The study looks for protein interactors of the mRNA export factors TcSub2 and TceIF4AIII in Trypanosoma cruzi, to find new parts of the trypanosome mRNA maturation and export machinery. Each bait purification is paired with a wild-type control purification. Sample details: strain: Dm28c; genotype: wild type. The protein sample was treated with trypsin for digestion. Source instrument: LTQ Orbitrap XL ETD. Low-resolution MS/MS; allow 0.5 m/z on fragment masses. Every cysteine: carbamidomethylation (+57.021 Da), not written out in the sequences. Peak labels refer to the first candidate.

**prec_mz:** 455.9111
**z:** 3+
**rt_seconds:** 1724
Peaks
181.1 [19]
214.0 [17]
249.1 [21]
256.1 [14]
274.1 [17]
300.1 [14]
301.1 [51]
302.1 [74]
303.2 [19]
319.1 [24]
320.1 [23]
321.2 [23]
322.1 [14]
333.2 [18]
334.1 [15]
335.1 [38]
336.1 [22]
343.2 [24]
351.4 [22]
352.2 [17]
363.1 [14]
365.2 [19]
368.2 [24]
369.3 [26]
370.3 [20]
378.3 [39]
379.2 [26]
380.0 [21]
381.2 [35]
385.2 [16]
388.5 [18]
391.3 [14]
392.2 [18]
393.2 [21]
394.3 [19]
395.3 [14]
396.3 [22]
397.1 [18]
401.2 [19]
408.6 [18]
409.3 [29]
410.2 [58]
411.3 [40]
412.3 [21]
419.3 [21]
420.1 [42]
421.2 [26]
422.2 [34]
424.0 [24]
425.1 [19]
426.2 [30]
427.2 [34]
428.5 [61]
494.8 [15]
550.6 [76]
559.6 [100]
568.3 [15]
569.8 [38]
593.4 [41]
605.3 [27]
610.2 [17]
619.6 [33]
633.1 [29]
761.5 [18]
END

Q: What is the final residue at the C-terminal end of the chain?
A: That is lysine (K).

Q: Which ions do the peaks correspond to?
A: [(249.1, "b2"), (378.3, "b3"), (381.2, "y7^2"), (494.8, "y9^2"), (559.6, "y10^2"), (593.4, "y5"), (605.3, "b5"), (633.1, "y11^2"), (761.5, "y7")]

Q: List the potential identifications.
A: TM[Oxidation]EINPAHPIVK [very high]

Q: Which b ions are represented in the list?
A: b2, b3 and b5.